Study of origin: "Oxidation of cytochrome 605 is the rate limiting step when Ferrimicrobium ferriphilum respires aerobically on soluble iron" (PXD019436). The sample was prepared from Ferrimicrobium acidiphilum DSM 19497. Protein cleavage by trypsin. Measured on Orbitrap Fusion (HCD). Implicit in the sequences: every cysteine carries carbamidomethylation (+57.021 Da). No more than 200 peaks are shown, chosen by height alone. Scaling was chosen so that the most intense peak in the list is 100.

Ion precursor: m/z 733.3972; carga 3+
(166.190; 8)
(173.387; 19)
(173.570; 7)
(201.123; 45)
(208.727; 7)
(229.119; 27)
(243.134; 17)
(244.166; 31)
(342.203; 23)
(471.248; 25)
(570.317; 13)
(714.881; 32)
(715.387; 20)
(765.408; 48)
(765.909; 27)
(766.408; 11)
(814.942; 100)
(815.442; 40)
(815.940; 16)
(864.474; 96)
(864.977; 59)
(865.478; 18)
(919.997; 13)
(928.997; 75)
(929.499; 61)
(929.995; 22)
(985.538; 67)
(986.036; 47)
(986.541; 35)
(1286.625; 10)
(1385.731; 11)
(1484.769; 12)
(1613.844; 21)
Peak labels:
| m/z | ion |
|---|---|
| 244.166 | y2+ +PK |
| 714.881 | y13++ |
| 765.408 | y14++ +T |
| 814.942 | y15++ +V |
| 864.474 | y16++ +V |
| 928.997 | y17++ +E |
| 985.538 | y18++ +L |
| 229.119 | b2+ +DI |
| 342.203 | b3+ +L |
| 471.248 | b4+ +E |
| 570.317 | b5+ +V |
| 919.997 | y17-H2O++ |
| 201.123 | a2+ |
| 243.134 | internal LE |
| 715.387 | y13++ iso1 |
| 765.909 | y14++ iso1 |
| 766.408 | y14++ iso2 |
| 815.442 | y15++ iso1 |
| 815.940 | y15++ iso2 |
| 864.977 | y16++ iso1 |
| 865.478 | y16++ iso2 |
| 929.499 | y17++ iso1 |
| 929.995 | y17++ iso2 |
| 986.036 | y18++ iso1 |
| 986.541 | y18++ iso2 |
Assignment: DILEVVTGAGERLDEIMLPK [90%]
Monoisotopic mass: 2197.1664 Da
Intensity explained: 91%
Bond coverage: 7 of 19
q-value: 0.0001
Species: Ferrimicrobium acidiphilum